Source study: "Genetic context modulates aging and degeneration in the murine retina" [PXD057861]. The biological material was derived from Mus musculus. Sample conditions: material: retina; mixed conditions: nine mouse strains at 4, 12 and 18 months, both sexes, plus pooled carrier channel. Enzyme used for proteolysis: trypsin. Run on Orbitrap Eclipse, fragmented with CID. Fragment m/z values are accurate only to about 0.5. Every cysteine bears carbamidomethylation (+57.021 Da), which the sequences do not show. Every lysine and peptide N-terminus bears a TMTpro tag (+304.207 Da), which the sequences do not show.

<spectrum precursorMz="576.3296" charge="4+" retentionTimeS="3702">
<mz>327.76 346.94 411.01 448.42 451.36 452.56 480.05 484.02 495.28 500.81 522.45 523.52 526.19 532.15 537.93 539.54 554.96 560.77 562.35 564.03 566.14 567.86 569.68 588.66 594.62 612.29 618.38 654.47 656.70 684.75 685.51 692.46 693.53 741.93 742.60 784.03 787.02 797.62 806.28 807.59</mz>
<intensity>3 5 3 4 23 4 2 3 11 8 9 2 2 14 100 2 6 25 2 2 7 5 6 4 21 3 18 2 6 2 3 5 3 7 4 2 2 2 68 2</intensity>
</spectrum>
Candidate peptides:
* IVHIQAGQCGNQIGAK - uncertain
* IVHLQAGQCGNQIGAK - uncertain
The I/L forms fit the peaks equally well.
Precursor neutral mass: 2301.289 Da
Fragment annotation for the leading candidate:
- y(1), 451.36
- y(2), 522.45
- y(4), 692.46
- b(11)++, 741.93
- b(12)++, 806.28
- y(2) iso1, 523.52
- y(4) iso1, 693.53